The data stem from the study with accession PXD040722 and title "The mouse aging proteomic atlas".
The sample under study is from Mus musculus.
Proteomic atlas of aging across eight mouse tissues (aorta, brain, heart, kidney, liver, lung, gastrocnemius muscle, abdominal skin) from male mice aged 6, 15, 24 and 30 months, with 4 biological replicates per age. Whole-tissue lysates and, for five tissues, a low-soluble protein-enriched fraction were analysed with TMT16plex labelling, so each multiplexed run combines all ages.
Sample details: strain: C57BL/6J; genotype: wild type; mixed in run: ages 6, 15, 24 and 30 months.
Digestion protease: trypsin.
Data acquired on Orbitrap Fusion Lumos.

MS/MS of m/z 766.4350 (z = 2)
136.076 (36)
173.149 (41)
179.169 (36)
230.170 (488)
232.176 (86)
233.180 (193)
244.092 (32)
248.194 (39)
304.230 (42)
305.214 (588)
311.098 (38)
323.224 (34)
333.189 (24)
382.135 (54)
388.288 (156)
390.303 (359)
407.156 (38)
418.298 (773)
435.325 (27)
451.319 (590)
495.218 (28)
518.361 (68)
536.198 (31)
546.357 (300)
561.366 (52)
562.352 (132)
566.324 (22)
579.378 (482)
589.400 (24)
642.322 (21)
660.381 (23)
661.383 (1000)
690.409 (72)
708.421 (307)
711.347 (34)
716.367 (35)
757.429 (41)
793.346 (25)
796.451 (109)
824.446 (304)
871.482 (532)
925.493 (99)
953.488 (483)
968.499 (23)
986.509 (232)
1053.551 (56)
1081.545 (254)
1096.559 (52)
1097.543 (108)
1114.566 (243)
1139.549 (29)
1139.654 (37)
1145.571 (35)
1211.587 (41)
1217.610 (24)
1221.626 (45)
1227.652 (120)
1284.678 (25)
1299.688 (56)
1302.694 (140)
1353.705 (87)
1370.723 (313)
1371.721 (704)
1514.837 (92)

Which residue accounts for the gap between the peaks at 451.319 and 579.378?
With a residue mass of 128.059, glutamine (Q) matches the gap of 128.059.

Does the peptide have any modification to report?
Reportable modification: yes; a TMTpro tag on the N-terminus and a TMTpro tag on K7.

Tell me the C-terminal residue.
Lysine (K).

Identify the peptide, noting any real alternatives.
#1 (tmtpro)-LQDYEQK(tmtpro)	99%

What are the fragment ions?
imm Y 136.076; int. QD 244.092; intact tag 305.214; a1 390.303; int. QDY 407.156; b1 418.298; y1 451.319; a2 518.361; int. QDYE 536.198; b2 546.357; y2-H2O 561.366; y2-NH3 562.352; y2 579.378; b3 661.383; y3-H2O 690.409; y3 708.421; prec-H2O++ 757.429; a4 796.451; b4 824.446; y4 871.482; a5 925.493; b5 953.488; y5-H2O 968.499; y5 986.509; a6 1053.551; b6 1081.545; y6-H2O 1096.559; y6-NH3 1097.543; y6 1114.566

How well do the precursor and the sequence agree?
The calculated m/z is 766.4342, so the error is +1.0 ppm.